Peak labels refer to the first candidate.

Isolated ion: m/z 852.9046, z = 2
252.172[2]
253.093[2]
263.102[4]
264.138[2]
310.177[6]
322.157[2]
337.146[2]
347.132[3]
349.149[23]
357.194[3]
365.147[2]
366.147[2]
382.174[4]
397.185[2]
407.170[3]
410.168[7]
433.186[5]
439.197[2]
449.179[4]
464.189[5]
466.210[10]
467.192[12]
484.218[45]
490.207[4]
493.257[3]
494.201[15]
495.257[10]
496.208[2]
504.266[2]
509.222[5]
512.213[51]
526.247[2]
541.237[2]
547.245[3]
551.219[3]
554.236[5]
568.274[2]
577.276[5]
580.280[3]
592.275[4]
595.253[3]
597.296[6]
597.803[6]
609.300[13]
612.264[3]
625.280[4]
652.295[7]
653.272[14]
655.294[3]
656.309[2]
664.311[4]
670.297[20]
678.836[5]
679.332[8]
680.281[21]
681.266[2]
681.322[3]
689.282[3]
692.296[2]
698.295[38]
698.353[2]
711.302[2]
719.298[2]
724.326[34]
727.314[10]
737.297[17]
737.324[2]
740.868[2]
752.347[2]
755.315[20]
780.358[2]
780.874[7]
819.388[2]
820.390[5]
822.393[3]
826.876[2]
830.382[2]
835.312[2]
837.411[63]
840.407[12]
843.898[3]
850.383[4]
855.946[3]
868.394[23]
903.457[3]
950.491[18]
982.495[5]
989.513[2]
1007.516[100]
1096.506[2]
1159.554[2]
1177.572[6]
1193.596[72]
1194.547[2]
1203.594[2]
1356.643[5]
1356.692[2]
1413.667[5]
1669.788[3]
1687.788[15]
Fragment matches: 310.177 is y(2) +YK; 495.257 is y(4) +NA; 609.300 is y(5) +N; 724.326 is y(6) +N[+0.9840]; 837.411 is y(7) +L; 950.491 is y(8) +I; 1007.516 is y(9) +G; 504.266 is y(9)^2+; 1193.596 is y(10) +W; 597.296 is y(10)^2+; 1356.643 is y(11) +Y; 678.836 is y(11)^2+; 1413.667 is y(12) +G; 780.874 is y(13)^2+ +F; 349.149 is b(4); 512.213 is b(5) +Y; 698.295 is b(6) +W; 755.315 is b(7) +G; 868.394 is b(8) +I; 1096.506 is b(10) +LN[+0.9840]; 592.275 is y(5)-NH3; 820.390 is y(7)-NH3; 494.201 is b(5)-H2O; 680.281 is b(6)-H2O; 737.297 is b(7)-H2O; 850.383 is b(8)-H2O; 264.138 is a(3); 484.218 is a(5); 670.297 is a(6); 727.314 is a(7); 840.407 is a(8); 843.898 is p-H2O^2+; 357.194 is internal WGI; 407.170 is internal GYW; 464.189 is internal GYWG; 554.236 is internal FGYW; 597.803 is y(10)^2+ 13C
Best match: SGFGYWGILN[+0.9840]NNAYK
Certainty: high, 99%
Modified residues: deamidation on N10
Formula: C80H109N19O23
Intensity explained: 75%
Bond coverage: 11 of 14
From protein: Porin (SAMN05444388_101124, A0A1M5FVJ1)
Taxon: Flavobacterium johnsoniae
Precursor neutral mass: 1703.795 Da
Order taken from the database: S1-G2, N12-A13, Y14-K15

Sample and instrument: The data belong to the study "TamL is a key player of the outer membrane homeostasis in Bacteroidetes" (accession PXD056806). Sampled organism(s): Flavobacterium johnsoniae. Protease for the digest: trypsin. Instrument | timsTOF Pro.